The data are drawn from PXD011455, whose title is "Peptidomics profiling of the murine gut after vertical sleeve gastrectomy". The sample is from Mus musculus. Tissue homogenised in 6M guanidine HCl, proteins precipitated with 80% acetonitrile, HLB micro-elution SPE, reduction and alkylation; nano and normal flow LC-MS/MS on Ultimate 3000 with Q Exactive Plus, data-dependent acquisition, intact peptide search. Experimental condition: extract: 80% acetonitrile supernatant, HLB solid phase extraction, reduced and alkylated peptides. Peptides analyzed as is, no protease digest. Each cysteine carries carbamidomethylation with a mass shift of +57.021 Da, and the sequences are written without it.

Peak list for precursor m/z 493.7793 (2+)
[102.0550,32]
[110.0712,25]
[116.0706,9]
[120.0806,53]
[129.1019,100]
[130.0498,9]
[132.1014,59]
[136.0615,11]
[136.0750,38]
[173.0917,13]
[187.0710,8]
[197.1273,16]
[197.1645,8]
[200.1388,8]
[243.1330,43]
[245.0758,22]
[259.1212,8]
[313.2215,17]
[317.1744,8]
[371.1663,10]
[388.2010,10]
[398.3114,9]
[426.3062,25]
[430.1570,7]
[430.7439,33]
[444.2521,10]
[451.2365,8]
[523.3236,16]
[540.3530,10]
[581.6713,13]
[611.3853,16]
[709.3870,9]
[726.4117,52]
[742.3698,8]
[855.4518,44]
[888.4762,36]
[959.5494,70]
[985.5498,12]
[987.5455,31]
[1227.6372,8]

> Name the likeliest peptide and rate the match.
  KALINADEL | confident

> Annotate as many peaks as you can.
  102.06 imm E
  132.10 y1
  200.14 b2
  243.13 y2-18
  313.22 b3
  398.31 a4
  426.31 b4
  430.16 internal NADE
  523.32 b5-17
  540.35 b5
  611.39 b6
  709.39 b7-17
  726.41 b7
  855.45 b8

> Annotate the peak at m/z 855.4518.
At m/z 855.4518 the ion is b8, which denotes the first 8 residues (KALINADE), charge 1+.

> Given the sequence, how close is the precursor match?
The calculated m/z is 493.7795, so the error is -0.4 ppm.